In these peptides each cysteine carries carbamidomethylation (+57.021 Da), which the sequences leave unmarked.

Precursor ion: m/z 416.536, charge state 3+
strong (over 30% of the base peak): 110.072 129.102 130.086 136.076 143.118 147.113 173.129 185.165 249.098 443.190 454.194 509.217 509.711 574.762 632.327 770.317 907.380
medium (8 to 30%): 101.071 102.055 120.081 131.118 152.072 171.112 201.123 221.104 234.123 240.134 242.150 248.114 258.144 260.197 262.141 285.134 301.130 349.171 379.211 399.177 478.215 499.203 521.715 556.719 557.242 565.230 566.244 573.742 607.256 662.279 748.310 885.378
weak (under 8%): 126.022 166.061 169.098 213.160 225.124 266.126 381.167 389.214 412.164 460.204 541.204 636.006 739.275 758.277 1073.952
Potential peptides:
1) VLQHYQ[+0.9840]ESDK	99%
Mods: deamidation on Q6
Molecular formula: C54H82N14O20
Calculated monoisotopic mass: 1246.5830 Da
Intensity explained: 57%
Source protein: Mitochondrial carrier homolog 2 (MTCH2, Q9Y6C9)
Position in protein: 91-100
Protein's organism: Homo sapiens
Measured neutral mass: 1246.586 Da
Peak assignments: 101.071 Imm-Q | 102.055 Imm-E | 110.072 Imm-H | 129.102 y1-H2O | 130.086 y1-NH3 | 136.076 Imm-Y | 147.113 y1 | 185.165 a2 | 213.160 b2 | 242.150 internal LQ | 262.141 y2 | 266.126 internal QH | 301.130 internal HY | 349.171 y3 | 379.211 internal LQH | 454.194 y7(2+) | 460.204 y4-H2O | 478.215 y4 | 509.217 y8-H2O(2+) | 509.711 y8-NH3(2+) | 566.244 y9-NH3(2+) | 574.762 y9(2+) | 607.256 y5 | 770.317 y6 | 907.380 y7

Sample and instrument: Material from Homo sapiens was analysed. Digest: trypsin. Fragmentation technique: HCD.